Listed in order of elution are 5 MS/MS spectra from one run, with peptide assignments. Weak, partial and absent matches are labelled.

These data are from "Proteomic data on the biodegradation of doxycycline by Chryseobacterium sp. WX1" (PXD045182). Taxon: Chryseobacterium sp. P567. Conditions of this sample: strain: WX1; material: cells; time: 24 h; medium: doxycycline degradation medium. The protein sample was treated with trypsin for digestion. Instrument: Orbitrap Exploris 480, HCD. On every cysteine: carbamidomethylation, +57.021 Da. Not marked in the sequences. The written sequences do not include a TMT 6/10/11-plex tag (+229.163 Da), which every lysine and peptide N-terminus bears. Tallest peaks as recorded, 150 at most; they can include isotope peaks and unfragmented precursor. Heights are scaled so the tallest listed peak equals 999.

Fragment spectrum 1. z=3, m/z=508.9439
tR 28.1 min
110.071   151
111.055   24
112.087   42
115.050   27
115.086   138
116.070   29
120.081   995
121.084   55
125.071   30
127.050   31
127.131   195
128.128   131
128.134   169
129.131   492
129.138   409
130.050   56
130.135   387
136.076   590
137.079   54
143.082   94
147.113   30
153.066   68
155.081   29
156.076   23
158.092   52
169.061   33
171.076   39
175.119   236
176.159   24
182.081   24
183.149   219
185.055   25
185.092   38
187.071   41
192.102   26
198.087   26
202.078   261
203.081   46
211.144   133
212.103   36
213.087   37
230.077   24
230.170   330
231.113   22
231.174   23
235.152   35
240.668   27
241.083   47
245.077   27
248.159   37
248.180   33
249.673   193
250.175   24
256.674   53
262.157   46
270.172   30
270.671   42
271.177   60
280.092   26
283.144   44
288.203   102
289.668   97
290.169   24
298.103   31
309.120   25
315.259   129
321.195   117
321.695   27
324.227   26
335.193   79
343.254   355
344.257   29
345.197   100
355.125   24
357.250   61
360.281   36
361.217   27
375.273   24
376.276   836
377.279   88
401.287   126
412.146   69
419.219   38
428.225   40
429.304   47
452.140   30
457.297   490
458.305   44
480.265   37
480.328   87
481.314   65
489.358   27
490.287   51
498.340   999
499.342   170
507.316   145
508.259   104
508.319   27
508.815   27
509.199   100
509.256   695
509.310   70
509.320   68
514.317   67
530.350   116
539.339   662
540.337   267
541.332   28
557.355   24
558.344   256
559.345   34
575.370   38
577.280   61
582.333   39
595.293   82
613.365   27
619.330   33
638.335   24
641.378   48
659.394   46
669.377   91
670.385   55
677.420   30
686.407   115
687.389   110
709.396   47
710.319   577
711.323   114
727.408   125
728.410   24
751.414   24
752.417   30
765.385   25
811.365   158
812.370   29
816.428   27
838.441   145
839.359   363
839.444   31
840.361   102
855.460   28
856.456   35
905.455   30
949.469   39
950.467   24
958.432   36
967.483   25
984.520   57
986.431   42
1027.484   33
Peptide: INTEE(-18.01)GGDPLLR [0.45] / INTE(-18.01)EGGDPLLR [0.40] / anything else [0.15]
The fragments leave the site open.
Fragment annotation for the leading candidate: y4 = 498.340, reporter = 129.131, b2 = 457.297, reporter = 129.138, reporter = 130.135, b1 = 343.254, cleaved tag = 230.170, b3 = 558.344, y1 = 175.119, reporter = 127.131, y4^2 = 249.673, y4 iso1 = 499.342, reporter = 128.134, y8 = 838.441, reporter = 128.128, a1 = 315.259, y3 = 401.287, y7 = 727.408, a3 = 530.350, b4 = 687.389, y2 = 288.203, b4-H2O = 669.377, y4-H2O = 480.328, y4-NH3 = 481.314, y2-NH3 = 271.177, b4-H2O iso1 = 670.385, y1-NH3 = 158.092, y7-H2O = 709.396, a2 = 429.304, a4 = 659.394, b2 iso1 = 458.305, immonium R-NH3 = 112.087, y9-H2O = 949.469, b3 iso1 = 559.345, b8 = 1027.484, y8 iso1 = 839.444, internal EE(-18.01)G = 298.103, b1 iso1 = 344.257, y5 = 613.365, internal PLL = 324.227, internal EE(-18.01)G-H2O = 280.092, y9 = 967.483, y9-H2O iso1 = 950.467, y4^2 iso1 = 250.175, internal GGD = 230.077, y7 iso1 = 728.410, internal EE(-18.01)GG = 355.125, cleaved tag iso1 = 231.174

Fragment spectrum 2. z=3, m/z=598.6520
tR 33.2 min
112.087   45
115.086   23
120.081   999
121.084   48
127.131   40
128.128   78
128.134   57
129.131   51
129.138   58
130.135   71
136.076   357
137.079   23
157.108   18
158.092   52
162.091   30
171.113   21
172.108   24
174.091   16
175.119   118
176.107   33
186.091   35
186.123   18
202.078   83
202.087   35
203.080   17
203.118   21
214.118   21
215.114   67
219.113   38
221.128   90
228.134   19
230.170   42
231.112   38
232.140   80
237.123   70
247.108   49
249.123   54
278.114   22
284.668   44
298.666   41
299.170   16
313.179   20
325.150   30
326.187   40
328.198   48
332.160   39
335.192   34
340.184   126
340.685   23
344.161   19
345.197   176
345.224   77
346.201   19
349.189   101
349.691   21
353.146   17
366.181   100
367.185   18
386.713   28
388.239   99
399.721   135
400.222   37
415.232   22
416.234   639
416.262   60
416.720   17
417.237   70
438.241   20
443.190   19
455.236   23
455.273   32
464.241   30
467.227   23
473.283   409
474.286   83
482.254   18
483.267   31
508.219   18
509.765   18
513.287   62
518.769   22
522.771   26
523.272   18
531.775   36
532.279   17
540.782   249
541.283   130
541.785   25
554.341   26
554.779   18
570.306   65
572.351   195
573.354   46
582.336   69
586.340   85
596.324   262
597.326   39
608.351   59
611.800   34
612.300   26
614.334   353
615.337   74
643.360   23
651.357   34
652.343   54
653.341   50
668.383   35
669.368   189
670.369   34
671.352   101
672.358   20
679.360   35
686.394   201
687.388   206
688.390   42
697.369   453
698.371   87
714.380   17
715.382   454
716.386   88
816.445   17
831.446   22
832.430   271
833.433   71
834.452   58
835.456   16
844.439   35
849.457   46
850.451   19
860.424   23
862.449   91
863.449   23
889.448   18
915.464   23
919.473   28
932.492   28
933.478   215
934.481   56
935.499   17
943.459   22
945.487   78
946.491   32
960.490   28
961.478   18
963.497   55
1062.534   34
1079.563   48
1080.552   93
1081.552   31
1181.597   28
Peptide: DAPTTFT(-18.01)YNVGALGR [0.85] / anything else [0.15]
Mods: dehydration on T7
Elemental formula: C78[13C]4H125N20[15N]O24
Fragment annotation: immonium F = 120.081, b2 = 416.234, b5 = 715.382, b5-H2O = 697.369, y5 = 473.283, immonium Y = 136.076, b4 = 614.334, y8-NH3 = 832.430, b4-H2O = 596.324, a5 = 687.388, y7 = 686.394, y6 = 572.351, y7-NH3 = 669.368, b1 = 345.197, y1 = 175.119, a2 = 388.239, b6 = 862.449, internal TF-CO = 221.128, b5 iso1 = 716.386, b5-H2O iso1 = 698.371, a4 = 586.340, y5 iso1 = 474.286, y2 = 232.140, reporter = 128.128, b7 = 945.487, y3 = 345.224, b4 iso1 = 615.337, reporter = 130.135, y8-NH3 iso1 = 833.433, b2 iso1 = 417.237, y2-NH3 = 215.114, b3 = 513.287, y4 = 416.262, reporter = 129.138, a6 = 834.452, reporter = 128.134, internal TF = 249.123, y1-NH3 = 158.092, reporter = 129.131, internal T(-18.01)Y = 247.108, y10 = 1079.563, immonium F iso1 = 121.084, y3-NH3 = 328.198, y6 iso1 = 573.354, y8 = 849.457, immonium R-NH3 = 112.087, a5 iso1 = 688.390, cleaved tag = 230.170, reporter = 127.131, b4-H2O iso1 = 597.326, internal TFT(-18.01) = 332.160, internal T(-18.01)Y-CO = 219.113, internal FT(-18.01) = 231.112, y10-NH3^2 = 531.775, b6-H2O = 844.439, y10-NH3 = 1062.534, y7-NH3 iso1 = 670.369, b7 iso1 = 946.491, y9 = 932.492, b6 iso1 = 863.449, immonium Y iso1 = 137.079, y9-NH3 = 915.464, internal YN = 278.114, internal FT(-18.01)-CO = 203.118, internal NV = 214.118, internal LG = 171.113, internal VGA = 228.134, b1 iso1 = 346.201, internal NV-CO = 186.123, y1-H2O = 157.108, internal FT(-18.01)YN = 508.219, y10-NH3^2 iso1 = 532.279, y8-NH3^2 = 416.720, internal GALG = 299.170, a6 iso1 = 835.456

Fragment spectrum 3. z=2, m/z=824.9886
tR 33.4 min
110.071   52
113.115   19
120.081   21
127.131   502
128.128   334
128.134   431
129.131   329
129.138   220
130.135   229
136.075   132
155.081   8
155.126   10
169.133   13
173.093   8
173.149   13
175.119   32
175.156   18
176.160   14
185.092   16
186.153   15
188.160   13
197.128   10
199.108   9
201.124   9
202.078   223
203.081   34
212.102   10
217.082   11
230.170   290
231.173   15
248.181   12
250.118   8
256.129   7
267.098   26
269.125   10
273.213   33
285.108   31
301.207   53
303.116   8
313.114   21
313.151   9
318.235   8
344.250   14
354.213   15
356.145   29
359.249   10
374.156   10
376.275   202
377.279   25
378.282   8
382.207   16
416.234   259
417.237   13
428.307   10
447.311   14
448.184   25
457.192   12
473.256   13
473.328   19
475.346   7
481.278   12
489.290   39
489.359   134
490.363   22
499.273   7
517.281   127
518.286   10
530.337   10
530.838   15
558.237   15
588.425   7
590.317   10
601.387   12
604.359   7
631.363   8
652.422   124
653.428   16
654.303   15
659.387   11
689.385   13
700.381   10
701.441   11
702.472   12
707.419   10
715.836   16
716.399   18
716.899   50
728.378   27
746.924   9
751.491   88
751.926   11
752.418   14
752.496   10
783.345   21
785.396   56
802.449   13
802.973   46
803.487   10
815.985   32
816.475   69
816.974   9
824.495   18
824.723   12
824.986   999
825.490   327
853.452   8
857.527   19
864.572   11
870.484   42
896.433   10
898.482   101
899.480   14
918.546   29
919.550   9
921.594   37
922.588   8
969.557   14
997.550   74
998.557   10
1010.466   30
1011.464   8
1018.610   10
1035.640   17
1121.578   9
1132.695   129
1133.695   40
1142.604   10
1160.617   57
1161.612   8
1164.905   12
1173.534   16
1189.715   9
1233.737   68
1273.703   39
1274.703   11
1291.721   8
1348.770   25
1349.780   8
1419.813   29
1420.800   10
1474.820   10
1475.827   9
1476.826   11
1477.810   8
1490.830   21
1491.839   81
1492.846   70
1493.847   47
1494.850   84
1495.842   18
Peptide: ADTPNGIVYLK [0.99]
Mods: only the fixed ones
Elemental formula: C70[13C]8H127N15[15N]2O21
Fragment annotation: prec^2 = 824.986, reporter = 127.131, reporter = 128.134, reporter = 128.128, reporter = 129.131, prec^2 iso1 = 825.490, cleaved tag = 230.170, b2 = 416.234, reporter = 130.135, reporter = 129.138, y1 = 376.275, y2 = 489.359, immonium Y = 136.075, y8 = 1132.695, b3 = 517.281, y3 = 652.422, b7 = 898.482, y4 = 751.491, b8 = 997.550, prec-NH3^2 = 816.475, y9 = 1233.737, b9 = 1160.617, b6 = 785.396, b1 = 301.207, a7 = 870.484, y8 iso1 = 1133.695, b10 = 1273.703, a3 = 489.290, y6 = 921.594, a1 = 273.213, prec-H2O^2 = 815.985, b5 = 728.378, y1 iso1 = 377.279, y10 = 1348.770, y2 iso1 = 490.363, y7 = 1035.640, y3 iso1 = 653.428, internal PNGI = 382.207, cleaved tag iso1 = 231.173, b7 iso1 = 899.480, a8 = 969.557, b2 iso1 = 417.237, internal PNGIV = 481.278, y5 = 864.572, b10 iso1 = 1274.703, internal DT = 217.082, b8 iso1 = 998.557, y1-NH3 = 359.249, b3 iso1 = 518.286, b9-H2O = 1142.604, internal PN = 212.102, a5 = 700.381, internal PNG = 269.125, y4 iso1 = 752.496, y7-NH3 = 1018.610, internal TP = 199.108, internal TPN = 313.151, prec-NH3^2 iso1 = 816.974, y1 iso2 = 378.282, b9 iso1 = 1161.612, y10 iso1 = 1349.780, b3-H2O = 499.273

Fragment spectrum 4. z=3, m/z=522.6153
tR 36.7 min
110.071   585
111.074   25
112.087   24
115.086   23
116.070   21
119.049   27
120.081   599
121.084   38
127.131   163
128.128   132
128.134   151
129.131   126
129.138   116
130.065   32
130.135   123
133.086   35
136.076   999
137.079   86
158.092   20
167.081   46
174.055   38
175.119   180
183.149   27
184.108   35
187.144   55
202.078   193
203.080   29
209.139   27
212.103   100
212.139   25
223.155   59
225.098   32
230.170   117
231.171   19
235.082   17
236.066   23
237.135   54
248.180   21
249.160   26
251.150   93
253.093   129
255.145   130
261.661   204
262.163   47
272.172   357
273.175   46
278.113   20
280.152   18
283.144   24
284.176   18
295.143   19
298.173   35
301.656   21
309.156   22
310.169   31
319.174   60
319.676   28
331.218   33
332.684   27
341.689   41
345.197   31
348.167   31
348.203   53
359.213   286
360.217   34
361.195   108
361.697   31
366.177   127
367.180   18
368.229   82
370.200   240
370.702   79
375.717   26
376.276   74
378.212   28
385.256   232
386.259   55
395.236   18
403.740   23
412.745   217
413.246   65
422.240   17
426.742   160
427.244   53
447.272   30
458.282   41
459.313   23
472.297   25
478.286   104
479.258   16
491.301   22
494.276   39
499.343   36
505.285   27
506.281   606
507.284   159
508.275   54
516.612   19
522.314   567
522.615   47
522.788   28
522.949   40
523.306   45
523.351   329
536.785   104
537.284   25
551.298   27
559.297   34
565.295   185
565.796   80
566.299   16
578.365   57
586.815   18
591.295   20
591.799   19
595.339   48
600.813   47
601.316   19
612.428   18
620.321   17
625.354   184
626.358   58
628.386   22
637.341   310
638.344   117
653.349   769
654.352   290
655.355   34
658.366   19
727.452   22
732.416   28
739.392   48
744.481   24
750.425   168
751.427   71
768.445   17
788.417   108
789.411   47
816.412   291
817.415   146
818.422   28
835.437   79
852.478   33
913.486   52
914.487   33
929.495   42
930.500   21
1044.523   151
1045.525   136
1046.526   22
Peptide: unidentified

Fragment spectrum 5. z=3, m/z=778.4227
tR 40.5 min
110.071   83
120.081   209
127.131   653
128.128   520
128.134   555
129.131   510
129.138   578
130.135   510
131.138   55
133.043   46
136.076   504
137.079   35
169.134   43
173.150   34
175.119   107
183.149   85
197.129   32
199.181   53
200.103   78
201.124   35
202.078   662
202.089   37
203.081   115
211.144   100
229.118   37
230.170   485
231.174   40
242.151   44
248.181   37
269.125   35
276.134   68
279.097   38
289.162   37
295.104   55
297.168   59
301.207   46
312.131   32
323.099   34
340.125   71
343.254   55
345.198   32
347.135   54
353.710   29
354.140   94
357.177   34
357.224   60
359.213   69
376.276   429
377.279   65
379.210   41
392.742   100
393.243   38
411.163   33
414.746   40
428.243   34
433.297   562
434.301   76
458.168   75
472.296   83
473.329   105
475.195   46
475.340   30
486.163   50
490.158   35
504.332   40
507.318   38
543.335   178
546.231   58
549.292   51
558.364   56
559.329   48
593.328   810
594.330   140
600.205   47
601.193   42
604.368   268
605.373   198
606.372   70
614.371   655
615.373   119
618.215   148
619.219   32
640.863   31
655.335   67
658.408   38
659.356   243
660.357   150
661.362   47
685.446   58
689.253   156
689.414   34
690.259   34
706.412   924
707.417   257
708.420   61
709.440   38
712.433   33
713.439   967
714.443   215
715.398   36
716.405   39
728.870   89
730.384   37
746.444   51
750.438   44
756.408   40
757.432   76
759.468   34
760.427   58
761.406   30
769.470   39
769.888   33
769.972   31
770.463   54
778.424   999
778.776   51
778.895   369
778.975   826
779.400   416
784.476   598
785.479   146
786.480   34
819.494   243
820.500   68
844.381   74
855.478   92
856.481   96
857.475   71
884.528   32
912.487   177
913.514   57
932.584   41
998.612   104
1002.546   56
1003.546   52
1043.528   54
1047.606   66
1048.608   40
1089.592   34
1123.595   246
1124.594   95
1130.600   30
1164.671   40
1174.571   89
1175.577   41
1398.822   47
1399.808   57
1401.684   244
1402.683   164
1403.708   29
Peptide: EIAAVAQN(-17.03)GGYDLILCGK [0.45] / EIAAVAQ(-17.03)NGGYDLILCGK [0.25] / anything else [0.30]
The fragments leave the site open.
Fragment annotation for the leading candidate: prec^3 = 778.424, b5 = 713.439, y4 = 706.412, y3 = 593.328, b4 = 614.371, reporter = 127.131, b6 = 784.476, reporter = 129.138, y2 = 433.297, reporter = 128.134, reporter = 128.128, reporter = 129.131, reporter = 130.135, immonium Y = 136.076, cleaved tag = 230.170, y1 = 376.276, y4 iso1 = 707.417, b10 = 1123.595, b12 = 1401.684, y5 = 819.494, b5 iso1 = 714.443, b3 = 543.335, b12 iso1 = 1402.683, b6 iso1 = 785.479, y3 iso1 = 594.330, b4 iso1 = 615.373, b10 iso1 = 1124.594, internal AQN(-17.03)G = 354.140, b2 = 472.296, internal AQ = 200.103, y2 iso1 = 434.301, internal QN(-17.03)GG = 340.125, b1 = 359.213, y5 iso1 = 820.500, y7 = 1047.606, y1 iso1 = 377.279, y4 iso2 = 708.420, y3^2 = 297.168, a5 = 685.446, reporter = 131.138, immonium C(cam) = 133.043, internal AAV = 242.151, y6 = 932.584, cleaved tag iso1 = 231.174, y7 iso1 = 1048.608, internal YD = 279.097, internal DL = 229.118, internal DL-CO = 201.124, immonium Y iso1 = 137.079, b6 iso2 = 786.480, y4-NH3^2 = 345.198, y11-H2O = 1403.708, y4^2 = 353.710